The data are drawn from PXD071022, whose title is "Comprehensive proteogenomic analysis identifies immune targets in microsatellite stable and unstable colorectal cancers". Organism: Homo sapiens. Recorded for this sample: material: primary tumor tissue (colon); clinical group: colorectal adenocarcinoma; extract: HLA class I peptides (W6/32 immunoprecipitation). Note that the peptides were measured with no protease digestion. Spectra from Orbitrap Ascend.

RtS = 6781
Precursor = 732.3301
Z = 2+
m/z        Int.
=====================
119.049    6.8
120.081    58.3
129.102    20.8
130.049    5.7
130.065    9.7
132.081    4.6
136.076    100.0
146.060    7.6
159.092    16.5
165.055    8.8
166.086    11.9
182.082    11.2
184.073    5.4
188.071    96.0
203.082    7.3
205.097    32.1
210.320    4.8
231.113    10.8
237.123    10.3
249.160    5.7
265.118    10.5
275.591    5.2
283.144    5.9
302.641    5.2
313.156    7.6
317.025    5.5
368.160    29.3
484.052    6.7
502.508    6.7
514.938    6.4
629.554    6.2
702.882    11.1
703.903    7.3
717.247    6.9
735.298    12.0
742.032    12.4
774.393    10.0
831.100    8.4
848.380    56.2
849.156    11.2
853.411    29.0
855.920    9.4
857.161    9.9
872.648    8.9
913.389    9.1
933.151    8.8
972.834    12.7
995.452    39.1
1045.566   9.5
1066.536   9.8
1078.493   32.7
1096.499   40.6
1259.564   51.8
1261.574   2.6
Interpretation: KSMSDDALFTYW 0.90
Molecular formula: C67H94N14O21S
Theoretical neutral mass: 1462.6439 Da
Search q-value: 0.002
Protein match: Dedicator of cytokinesis protein 9 (DOCK9, Q9BZ29)
Residues: 1312-1323
Species: Homo sapiens
Neutral mass: 1462.646 Da
Residues whose order the peaks leave open: K1-A7
Assignments: 136.076 imm. Y, 120.081 imm. F, 848.380 b8, 1259.564 b11, 1096.499 b10, 995.452 b9, 1078.493 b10-H2O, 205.097 y1, 368.160 y2, 159.092 imm. W, 735.298 b7, 265.118 int(TY), 237.123 int(TY-CO)